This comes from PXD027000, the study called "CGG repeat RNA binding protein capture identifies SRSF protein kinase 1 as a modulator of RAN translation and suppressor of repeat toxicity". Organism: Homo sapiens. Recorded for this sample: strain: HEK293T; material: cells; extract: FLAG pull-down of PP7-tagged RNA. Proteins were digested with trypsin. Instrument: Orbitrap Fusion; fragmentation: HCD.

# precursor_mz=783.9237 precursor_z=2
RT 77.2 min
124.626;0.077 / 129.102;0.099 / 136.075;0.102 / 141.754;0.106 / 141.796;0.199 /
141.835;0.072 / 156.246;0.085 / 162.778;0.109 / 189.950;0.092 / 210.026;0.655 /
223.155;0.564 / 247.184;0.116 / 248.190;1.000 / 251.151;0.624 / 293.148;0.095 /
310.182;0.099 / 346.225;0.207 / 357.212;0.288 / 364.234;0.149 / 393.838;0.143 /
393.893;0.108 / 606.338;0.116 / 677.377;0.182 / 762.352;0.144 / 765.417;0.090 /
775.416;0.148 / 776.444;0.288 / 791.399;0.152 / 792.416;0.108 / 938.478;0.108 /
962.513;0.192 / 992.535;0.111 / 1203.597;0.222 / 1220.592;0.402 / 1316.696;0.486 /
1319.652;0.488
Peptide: HLLNQAVGEEEVPK[+4.0251]
Conf.: 99%
Modified residues: a SILAC label on K14
Calculated mass: 1565.8351 Da
Mass error: -1.5 ppm
Matched intensity: 63%
Backbone bonds with an ion: 8 of 13
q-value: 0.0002
Protein match: Nuclear speckle splicing regulatory protein 1 (NSRP1, Q9H0G5)
Residues: 186-199
Neutral mass: 1565.833 Da
Order not shown by the fragments: H1-L2, N4-Q5, G8-E9, P13-K14
Identified fragments: y2 +PK[+4.0251] = 248.190 | y7 = 791.399 | y11 = 1203.597 | y12 +L = 1316.696 | b2 +HL = 251.151 | b3 +L = 364.234 | b5 +NQ = 606.338 | b6 +A = 677.377 | b7 +V = 776.444 | b9 +GE = 962.513 | b11 +EE = 1220.592 | b12 +V = 1319.652 | b3-H2O = 346.225 | a2 = 223.155 | p-NH3^2 = 775.416